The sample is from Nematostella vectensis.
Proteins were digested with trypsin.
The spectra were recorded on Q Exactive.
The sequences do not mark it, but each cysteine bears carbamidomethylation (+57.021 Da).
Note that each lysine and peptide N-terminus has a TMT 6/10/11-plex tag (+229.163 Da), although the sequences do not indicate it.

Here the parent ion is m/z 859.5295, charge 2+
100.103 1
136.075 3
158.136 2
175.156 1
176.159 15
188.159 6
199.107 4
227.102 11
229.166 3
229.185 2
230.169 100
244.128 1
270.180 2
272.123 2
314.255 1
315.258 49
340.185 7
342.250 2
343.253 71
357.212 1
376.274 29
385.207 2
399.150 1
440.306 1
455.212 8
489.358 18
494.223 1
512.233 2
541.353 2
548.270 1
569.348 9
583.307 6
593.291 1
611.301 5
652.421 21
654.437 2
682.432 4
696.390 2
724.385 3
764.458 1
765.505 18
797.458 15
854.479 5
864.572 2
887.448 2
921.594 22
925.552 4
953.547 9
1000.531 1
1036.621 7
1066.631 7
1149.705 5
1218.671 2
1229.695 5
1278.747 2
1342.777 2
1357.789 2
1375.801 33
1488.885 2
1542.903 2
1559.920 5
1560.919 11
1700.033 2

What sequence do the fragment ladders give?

Precursor record: m/z 859.5295 | charge 2+ | neutral mass 1717.044 Da.

y series, C-terminal end first, starting from the mass of water plus a proton (19.018):
y1 376.274: +357.256 = K(+229.16)
y2 489.358: +113.084 = L/I
y3 652.421: +163.063 = Y
y4 765.505: +113.084 = L/I
y5 864.572: +99.067 = V
y6 921.594: +57.022 = G
y7 1036.621: +115.027 = D
y8 1149.705: +113.084 = L/I
y9 1278.747: +129.042 = E
y10 1375.801: +97.054 = P
Remainder from the last y ion to MH+: 342.25 = L/I with the terminal +229.16

b series, read from the N-terminus, beginning at a proton (1.007):
b1 343.253: +342.246 = L/I with the terminal +229.16
b2 440.306: +97.053 = P
b3 569.348: +129.042 = E
b4 682.432: +113.084 = L/I
b5 797.458: +115.026 = D
b6 854.479: +57.021 = G
b7 953.547: +99.068 = V
b8 1066.631: +113.084 = L/I
b9 1229.695: +163.064 = Y
b10 1342.777: +113.082 = L/I
End of the b ladder to MH+ - H2O: 357.26 = K(+229.16)

Calculated mass 1717.043 Da; matched peptide LPELDGVLYLK. Caveat: nothing in these steps tells L from I.

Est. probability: 0.99
Explained peaks:
230.169	intact tag
343.253	b1
315.258	a1
1375.801	y10
376.274	y1
921.594	y6
652.421	y3
765.505	y4
489.358	y2
797.458	b5
227.102	internal PE
569.348	b3
953.547	b7
455.212	internal PELD
1066.631	b8
1036.621	y7
340.185	internal PEL
854.479	b6
611.301	internal PELDGV
1149.705	y8
1229.695	b9
199.107	internal PE-CO
925.552	a7
682.432	b4
136.075	imm(Y)
512.233	internal PELDG
385.207	internal LDGV
864.572	y5
1342.777	b10
541.353	a3
1278.747	y9
272.123	internal DGV
1357.789	y10-H2O
270.180	internal GVL
654.437	a4
440.306	b2